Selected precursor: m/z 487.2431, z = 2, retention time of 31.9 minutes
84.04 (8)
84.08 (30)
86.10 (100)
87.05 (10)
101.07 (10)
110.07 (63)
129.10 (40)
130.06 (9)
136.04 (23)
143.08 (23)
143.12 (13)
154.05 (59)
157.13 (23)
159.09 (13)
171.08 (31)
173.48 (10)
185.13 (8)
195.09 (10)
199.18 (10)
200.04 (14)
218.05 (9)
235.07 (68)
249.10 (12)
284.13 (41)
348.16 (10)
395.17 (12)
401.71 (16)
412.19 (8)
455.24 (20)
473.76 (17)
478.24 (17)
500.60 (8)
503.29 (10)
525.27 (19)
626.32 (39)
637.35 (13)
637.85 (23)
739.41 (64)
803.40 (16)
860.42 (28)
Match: SM(+15.99)LTLQHGA 99%
PTMs: oxidation on M2 | Formula: C40H68N12O14S | Mass error: +1.8 ppm | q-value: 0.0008 | Observed mass: 972.472 Da | Order not shown by the fragments: S1-M2, H7-A9
Marked peaks: 86.10 imm. L/I, 235.07 b_2, 739.41 y_7, 110.07 imm. H, 284.13 y_3, 626.32 y_6, 171.08 b_2-64, 455.24 precursor-64^2, 525.27 y_5, 478.24 precursor-18^2, 395.17 y_4-17, 101.07 imm. Q, 195.09 internal HG, 348.16 b_3, 412.19 y_4, 84.04 imm. Q-17

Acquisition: The biological source of the sample is Homo sapiens. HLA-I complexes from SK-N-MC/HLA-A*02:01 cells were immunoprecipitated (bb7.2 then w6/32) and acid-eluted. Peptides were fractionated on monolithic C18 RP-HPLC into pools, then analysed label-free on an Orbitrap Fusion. The samples were not digested with a protease. Run on Orbitrap Fusion, fragmented with HCD.